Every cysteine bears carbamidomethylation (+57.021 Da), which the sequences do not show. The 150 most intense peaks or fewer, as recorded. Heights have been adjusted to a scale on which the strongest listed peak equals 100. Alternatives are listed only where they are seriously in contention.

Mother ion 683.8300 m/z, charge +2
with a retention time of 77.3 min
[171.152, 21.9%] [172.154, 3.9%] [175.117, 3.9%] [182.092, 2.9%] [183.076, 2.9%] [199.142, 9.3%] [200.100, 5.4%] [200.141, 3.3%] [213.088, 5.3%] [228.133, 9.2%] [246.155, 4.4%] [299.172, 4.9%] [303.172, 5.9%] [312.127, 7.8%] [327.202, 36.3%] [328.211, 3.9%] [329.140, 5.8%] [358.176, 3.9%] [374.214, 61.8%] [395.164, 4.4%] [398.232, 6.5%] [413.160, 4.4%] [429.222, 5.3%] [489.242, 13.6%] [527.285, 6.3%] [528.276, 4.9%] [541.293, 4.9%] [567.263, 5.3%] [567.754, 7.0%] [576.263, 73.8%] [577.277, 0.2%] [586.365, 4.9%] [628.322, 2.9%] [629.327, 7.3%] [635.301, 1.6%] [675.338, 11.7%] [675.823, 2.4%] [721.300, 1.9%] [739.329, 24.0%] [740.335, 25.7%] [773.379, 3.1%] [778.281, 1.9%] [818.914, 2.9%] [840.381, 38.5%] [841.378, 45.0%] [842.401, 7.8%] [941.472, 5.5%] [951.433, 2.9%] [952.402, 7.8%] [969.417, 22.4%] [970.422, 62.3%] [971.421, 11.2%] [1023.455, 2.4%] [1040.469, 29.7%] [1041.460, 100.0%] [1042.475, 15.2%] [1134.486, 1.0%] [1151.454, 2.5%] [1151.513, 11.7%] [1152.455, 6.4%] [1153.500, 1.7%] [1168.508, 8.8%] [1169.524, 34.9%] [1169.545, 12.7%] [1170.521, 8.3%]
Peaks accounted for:
- 175.117: y1 +R
- 246.155: y2 +A
- 303.172: y3 +G
- 374.214: y4 +A
- 489.242: y5 +D
- 576.263: y6 +S
- 739.329: y7 +Y
- 840.381: y8 +T
- 969.417: y9 +E
- 1040.469: y10 +A
- 1168.508: y11 +Q
- 199.142: b2 +VV
- 327.202: b3 +Q
- 398.232: b4 +A
- 527.285: b5 +E
- 628.322: b6 +T
- 951.433: y9-18
- 952.402: y9-17
- 1023.455: y10-17
- 1151.513: y11-17
- 773.379: b7-18
- 171.152: a2
- 200.100: internal QA
- 228.133: internal VQ
- 329.140: internal QAE
- 172.154: a2 M+1
Assignment: VVQAETYSDAGAR
Conf.: confident
Not ruled out: none found
PTMs: none | Error: -5.1 ppm | Bond coverage: 11 of 12 | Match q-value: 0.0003 | Precursor neutral mass: 1365.645 Da

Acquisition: Conditions of this sample: organism: Hordeum vulgare; material: seed embryo; extract: phosphopeptide enrichment (HAMMOC). The proteins were cleaved with trypsin. Instrument | TripleTOF 5600.